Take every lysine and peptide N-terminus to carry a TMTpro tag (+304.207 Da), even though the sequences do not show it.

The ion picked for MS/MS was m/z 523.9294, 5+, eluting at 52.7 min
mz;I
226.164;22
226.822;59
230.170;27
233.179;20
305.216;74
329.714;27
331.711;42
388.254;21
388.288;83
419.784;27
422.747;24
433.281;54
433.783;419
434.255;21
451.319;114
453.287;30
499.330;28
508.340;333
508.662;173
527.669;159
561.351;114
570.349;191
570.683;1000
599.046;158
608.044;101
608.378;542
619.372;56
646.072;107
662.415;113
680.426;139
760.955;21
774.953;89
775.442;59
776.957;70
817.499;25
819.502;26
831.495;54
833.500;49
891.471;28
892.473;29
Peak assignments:
* 451.32 = y1
* 226.16 = y1 2+
* 508.34 = y2
* 680.43 = y4
* 434.26 = b1
* 433.78 = b2 2+
* 508.66 = b5 3+
* 527.67 = b6 3+
* 570.68 = b7 3+
* 608.38 = b8 3+
* 646.07 = b9 3+
* 662.42 = y4-H2O
* 331.71 = y4-H2O 2+
* 388.25 = y5-H2O 2+
* 619.37 = int KGE
* 305.22 = tag ion
Proposed peptides:
- EKPQKGEIIATGK (prob. 99%)
Elemental formula: C93[13C]28H207N21[15N]8O32 | Precursor mass error: -2.2 ppm | Intensity explained: 71% | Bond coverage: 9 of 12 | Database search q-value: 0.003 | Protein match: Co-chaperonin GroES (groES, Q6MRI2) | Protein positions: 38-50 | Order not fixed by the main ion series: P3-K5, A10-T11

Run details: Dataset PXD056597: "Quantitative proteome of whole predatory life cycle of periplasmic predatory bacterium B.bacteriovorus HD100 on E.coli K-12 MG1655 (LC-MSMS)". organism=Bdellovibrio bacteriovorus HD100. Recorded for this sample: strain: HD100 and K-12 MG1655; material: cell pellet; genotype: wild type; medium: Ca/HEPES buffer. The proteins had been digested by trypsin. The peptides were measured on Orbitrap Fusion Lumos.